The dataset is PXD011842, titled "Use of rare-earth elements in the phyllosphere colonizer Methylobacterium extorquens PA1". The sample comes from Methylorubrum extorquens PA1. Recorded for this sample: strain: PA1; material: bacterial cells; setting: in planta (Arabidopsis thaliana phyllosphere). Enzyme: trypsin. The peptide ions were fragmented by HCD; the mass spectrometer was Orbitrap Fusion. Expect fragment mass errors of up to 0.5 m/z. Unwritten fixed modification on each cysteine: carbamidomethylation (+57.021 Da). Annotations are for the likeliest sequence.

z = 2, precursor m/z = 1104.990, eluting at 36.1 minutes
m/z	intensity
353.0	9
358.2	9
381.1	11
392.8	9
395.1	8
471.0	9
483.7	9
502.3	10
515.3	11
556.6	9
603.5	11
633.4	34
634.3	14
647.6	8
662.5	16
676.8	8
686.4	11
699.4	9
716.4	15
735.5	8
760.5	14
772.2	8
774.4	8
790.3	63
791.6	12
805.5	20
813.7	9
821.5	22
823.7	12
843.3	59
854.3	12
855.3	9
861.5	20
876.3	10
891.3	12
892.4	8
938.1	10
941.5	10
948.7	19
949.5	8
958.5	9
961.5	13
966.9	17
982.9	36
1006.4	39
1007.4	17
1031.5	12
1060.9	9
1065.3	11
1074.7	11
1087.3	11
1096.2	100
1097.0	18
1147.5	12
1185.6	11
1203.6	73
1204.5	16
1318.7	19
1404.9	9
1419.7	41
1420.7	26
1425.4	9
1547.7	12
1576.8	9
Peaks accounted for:
  633.4 y5
  805.5 y7 +GD
  876.3 y8 +A
  1203.6 y12
  1318.7 y13 +N(deam)
  1419.7 y14 +T
  1547.7 y15 +K
  774.4 y15^2
  843.3 y16^2 +H
  1031.5 y19^2 +FDD
  662.5 b5
  790.3 b6 +K
  891.3 b7 +T
  1006.4 b8 +N(deam)
  1404.9 b13
  1576.8 b15 +GD
  938.1 b18^2 +QGL
  1185.6 y12-18
  1096.2 prec-18^2
  892.4 b7 13C
  1007.4 b8 13C
  1204.5 y12 13C
  1420.7 y14 13C
Likeliest peptide: FFDDHKTN(deam)GAQAAGDQGLCR
Probability: 0.95
Runners-up: none
Modifications: deamidation on N8
Chemical formula: C92H137N29O33S
Monoisotopic mass: 2207.9654 Da
Explained intensity: 56%
Cleavages seen: 10 of 19
Source protein: Uncharacterized protein (BK022_23385, A0A1S1P0S4)
Residues: 14-33